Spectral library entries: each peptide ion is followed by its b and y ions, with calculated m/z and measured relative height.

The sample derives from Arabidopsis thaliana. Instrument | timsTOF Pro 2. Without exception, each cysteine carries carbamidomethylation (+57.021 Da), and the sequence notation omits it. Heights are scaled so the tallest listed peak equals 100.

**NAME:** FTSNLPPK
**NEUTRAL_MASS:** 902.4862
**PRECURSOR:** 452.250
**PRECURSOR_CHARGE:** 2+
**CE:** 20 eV
ProductMz, RA, ion
756.425, 100, y7
655.377, 23, y6
568.345, 52, y5
563.282, 55, b5
450.198, 36, b4
341.218, 44, y3

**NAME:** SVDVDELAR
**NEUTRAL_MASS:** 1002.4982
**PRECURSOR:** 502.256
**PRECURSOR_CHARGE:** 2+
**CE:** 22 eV
ProductMz, RA, ion
817.405, 100, y7
702.378, 56, y6
603.310, 40, y5
488.283, 75, y4
359.240, 64, y3

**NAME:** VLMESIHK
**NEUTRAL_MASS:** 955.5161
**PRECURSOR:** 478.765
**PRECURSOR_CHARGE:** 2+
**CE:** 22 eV
ProductMz, RA, ion
857.455, 28, y7
810.418, 8, b7
744.371, 100, y6
613.330, 34, y5
484.288, 27, y4

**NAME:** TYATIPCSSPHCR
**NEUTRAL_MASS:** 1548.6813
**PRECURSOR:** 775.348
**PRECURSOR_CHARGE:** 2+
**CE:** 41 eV
ProductMz, RA, ion
1214.541, 68, y10
1113.493, 75, y9
1000.409, 100, y8
903.356, 35, y7
743.325, 27, y6
656.293, 30, y5
569.261, 36, y4
550.287, 41, b5
437.203, 38, b4
336.155, 47, b3
265.118, 38, b2